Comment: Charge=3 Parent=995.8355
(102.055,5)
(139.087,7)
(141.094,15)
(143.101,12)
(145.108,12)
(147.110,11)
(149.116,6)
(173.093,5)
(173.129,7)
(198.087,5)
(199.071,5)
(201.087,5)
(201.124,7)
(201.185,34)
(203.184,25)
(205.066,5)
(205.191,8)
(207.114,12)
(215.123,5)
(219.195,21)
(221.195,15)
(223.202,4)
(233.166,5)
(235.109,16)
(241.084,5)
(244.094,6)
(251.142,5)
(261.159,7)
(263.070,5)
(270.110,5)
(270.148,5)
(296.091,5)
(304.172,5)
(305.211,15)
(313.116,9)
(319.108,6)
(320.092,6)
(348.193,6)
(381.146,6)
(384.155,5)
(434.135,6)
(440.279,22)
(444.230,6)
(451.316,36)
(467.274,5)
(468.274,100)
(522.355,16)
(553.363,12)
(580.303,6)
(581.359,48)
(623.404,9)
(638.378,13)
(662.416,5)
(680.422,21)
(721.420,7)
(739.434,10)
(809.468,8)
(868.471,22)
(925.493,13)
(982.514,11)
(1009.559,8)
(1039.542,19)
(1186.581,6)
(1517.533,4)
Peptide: [iTRAQ8plex]-YIGTEGGGM[Oxidation]DQSISFLAEEGTAK[iTRAQ8plex] (99%)
Modified residues: an iTRAQ 8-plex tag on the N-terminus, oxidation on M9 and an iTRAQ 8-plex tag on K23
Molecular formula: C115[13C]14H205N31[15N]2O45S
Error: -1.7 ppm
Bond coverage: 15 of 22
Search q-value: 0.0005
Protein match: N-acetylgalactosamine kinase (Galk2, Q5XIG6)
Protein positions: 181-203
Precursor neutral mass: 2984.485 Da
Peak identities:
(102.055,5) [Imm-E]
(139.087,7) [n/a]
(141.094,15) [n/a]
(143.101,12) [n/a]
(145.108,12) [n/a]
(147.110,11) [n/a]
(149.116,6) [n/a]
(173.093,5) [int TA]
(173.129,7) [int SI-CO]
(198.087,5) [n/a]
(199.071,5) [n/a]
(201.087,5) [int AE]
(201.124,7) [int SI]
(201.185,34) [n/a]
(203.184,25) [n/a]
(205.066,5) [int GM[Oxidation]]
(205.191,8) [n/a]
(207.114,12) [int SF-CO]
(215.123,5) [n/a]
(219.195,21) [n/a]
(221.195,15) [n/a]
(223.202,4) [n/a]
(233.166,5) [int FL-CO]
(235.109,16) [int SF]
(241.084,5) [n/a]
(244.094,6) [int DQ]
(251.142,5) [n/a]
(261.159,7) [int FL]
(263.070,5) [int M[Oxidation]D]
(270.110,5) [n/a]
(270.148,5) [n/a]
(296.091,5) [n/a]
(304.172,5) [n/a]
(305.211,15) [whole tag]
(313.116,9) [n/a]
(319.108,6) [int GGGM[Oxidation]]
(320.092,6) [int GM[Oxidation]D]
(348.193,6) [int ISF]
(381.146,6) [n/a]
(384.155,5) [n/a]
(434.135,6) [n/a]
(440.279,22) [a1]
(444.230,6) [n/a]
(451.316,36) [y1]
(467.274,5) [n/a]
(468.274,100) [b1]
(522.355,16) [y2]
(553.363,12) [a2]
(580.303,6) [n/a]
(581.359,48) [b2]
(623.404,9) [y3]
(638.378,13) [b3]
(662.416,5) [y4-H2O]
(680.422,21) [y4]
(721.420,7) [b4-H2O]
(739.434,10) [b4]
(809.468,8) [y5]
(868.471,22) [b5]
(925.493,13) [b6]
(982.514,11) [b7]
(1009.559,8) [y7]
(1039.542,19) [b8]
(1186.581,6) [b9]
(1517.533,4) [n/a]

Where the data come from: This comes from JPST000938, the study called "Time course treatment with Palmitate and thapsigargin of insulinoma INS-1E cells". Derived from Rattus rattus. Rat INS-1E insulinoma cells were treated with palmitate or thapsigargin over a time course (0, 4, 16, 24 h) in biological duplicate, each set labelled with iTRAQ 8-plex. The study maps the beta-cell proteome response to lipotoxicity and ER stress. Experimental condition: material: INS-1E insulinoma cells; strain: INS-1E. Proteolysis: trypsin. Fragmentation was carried out by HCD, with LTQ Orbitrap Velos as the instrument.